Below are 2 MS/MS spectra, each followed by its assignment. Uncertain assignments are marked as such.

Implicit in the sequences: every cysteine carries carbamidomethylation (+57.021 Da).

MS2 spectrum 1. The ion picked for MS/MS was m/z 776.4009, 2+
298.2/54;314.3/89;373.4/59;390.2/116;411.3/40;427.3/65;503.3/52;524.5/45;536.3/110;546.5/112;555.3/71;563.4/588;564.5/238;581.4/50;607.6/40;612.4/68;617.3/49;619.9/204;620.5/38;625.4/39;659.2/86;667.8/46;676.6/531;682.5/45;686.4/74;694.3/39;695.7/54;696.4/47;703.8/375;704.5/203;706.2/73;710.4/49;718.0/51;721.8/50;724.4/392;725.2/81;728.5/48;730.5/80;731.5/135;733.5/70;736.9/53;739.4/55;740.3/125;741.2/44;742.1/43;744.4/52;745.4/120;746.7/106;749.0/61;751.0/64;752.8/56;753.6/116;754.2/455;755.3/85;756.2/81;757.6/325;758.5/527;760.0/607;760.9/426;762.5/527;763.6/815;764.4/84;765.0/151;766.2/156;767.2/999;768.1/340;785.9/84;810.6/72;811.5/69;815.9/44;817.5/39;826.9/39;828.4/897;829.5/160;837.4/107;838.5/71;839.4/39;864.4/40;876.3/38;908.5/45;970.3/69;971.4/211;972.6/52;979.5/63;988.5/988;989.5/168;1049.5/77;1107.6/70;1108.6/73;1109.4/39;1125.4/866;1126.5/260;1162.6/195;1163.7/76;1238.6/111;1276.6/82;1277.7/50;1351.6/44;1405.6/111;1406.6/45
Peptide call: TVLIHCPNNINEK, 99%
Precursor mass error: -0.2 ppm
Source protein: Poly(A) RNA polymerase, mitochondrial (Mtpap, Q9D0D3)
Marked peaks:
314.3	b3
390.2	y3
427.3	b4
503.3	y4
536.3	a5
546.5	b5-H2O
563.4	y9^2
617.3	y5
619.9	y10^2
676.6	y11^2
696.4	a6
724.4	b6
725.2	b6 iso1
731.5	y6
767.2	precursor-H2O^2
828.4	y7
829.5	y7 iso1
971.4	y8-NH3
972.6	y8-NH3 iso1
988.5	y8
989.5	y8 iso1
1049.5	b9
1107.6	y9-H2O
1125.4	y9
1126.5	y9 iso1
1162.6	b10
1163.7	b10 iso1
1238.6	y10
1276.6	b11
1277.7	b11 iso1
1351.6	y11
1405.6	b12
1406.6	b12 iso1

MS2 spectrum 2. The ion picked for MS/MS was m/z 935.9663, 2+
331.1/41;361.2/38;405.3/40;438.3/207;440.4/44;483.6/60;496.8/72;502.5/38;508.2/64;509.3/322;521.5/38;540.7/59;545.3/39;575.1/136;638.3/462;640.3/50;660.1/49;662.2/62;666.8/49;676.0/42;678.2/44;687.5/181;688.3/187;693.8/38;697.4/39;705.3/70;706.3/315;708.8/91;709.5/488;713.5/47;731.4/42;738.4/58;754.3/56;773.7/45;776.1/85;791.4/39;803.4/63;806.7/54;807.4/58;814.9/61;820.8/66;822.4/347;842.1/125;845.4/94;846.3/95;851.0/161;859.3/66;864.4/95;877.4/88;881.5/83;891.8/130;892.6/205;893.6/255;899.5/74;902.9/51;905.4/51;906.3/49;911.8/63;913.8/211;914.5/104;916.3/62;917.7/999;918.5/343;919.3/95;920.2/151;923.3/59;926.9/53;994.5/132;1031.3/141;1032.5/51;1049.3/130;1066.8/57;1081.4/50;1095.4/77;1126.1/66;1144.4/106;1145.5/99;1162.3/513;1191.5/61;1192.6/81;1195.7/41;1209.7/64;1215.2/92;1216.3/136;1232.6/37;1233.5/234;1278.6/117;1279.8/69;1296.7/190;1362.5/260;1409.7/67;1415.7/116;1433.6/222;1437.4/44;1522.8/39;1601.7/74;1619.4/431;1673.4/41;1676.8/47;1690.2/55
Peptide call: no reliable match

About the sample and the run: The sample was obtained from Mus musculus. Proteolysis: trypsin. Spectrometer: LTQ Orbitrap. MS2 resolution: low (0.5 m/z tolerance).